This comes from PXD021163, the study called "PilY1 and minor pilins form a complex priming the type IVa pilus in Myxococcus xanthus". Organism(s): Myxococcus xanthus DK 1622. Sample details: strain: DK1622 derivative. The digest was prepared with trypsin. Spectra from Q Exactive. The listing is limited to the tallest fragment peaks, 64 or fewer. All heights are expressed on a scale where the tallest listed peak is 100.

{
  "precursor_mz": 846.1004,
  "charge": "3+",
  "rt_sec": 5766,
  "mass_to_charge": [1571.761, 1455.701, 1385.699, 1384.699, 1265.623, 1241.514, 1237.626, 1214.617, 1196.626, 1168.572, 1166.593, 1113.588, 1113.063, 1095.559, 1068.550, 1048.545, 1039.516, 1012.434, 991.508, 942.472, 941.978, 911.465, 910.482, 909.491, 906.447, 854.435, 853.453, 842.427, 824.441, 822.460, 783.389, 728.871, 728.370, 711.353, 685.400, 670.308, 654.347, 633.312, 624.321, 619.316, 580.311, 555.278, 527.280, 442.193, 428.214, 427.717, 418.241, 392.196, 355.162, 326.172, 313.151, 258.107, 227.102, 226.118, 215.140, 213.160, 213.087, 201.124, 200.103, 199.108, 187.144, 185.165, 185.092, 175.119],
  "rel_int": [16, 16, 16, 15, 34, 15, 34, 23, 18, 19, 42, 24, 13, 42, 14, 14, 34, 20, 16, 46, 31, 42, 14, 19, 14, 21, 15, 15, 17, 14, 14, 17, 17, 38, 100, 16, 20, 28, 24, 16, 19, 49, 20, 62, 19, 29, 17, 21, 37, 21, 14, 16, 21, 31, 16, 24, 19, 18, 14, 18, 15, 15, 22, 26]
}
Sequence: SPQELVAQLDAFAAGESHPGLSVGR
Match confidence: high
PTMs: none | Formula: C110H174N32O37 | Calculated monoisotopic mass: 2535.2718 Da | Explained intensity: 55% | Backbone bonds with an ion: 16 of 24 | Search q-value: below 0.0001 | Protein match: Polyketide synthase type I (MXAN_4526, Q1D3S9) | Protein's organism: Myxococcus xanthus
Fragment ions: [(175.119, "y1"), (185.092, "b2"), (185.165, "internal LV-CO"), (200.103, "internal AQ"), (201.124, "internal LS"), (213.160, "internal LV"), (226.118, "internal PQ"), (258.107, "internal QE"), (313.151, "b3"), (355.162, "internal PQE"), (418.241, "y4"), (428.214, "internal AQLD"), (442.193, "b4"), (527.280, "a5"), (555.278, "b5"), (619.316, "y13++"), (654.347, "b6"), (685.400, "y7"), (728.370, "y15++"), (728.871, "y15++ isotope"), (822.460, "y8"), (842.427, "y17++"), (909.491, "y9"), (941.978, "y19++"), (942.472, "y19++ isotope"), (991.508, "y20++"), (1095.559, "y11"), (1166.593, "y12"), (1237.626, "y13"), (1384.699, "y14"), (1385.699, "y14 isotope")]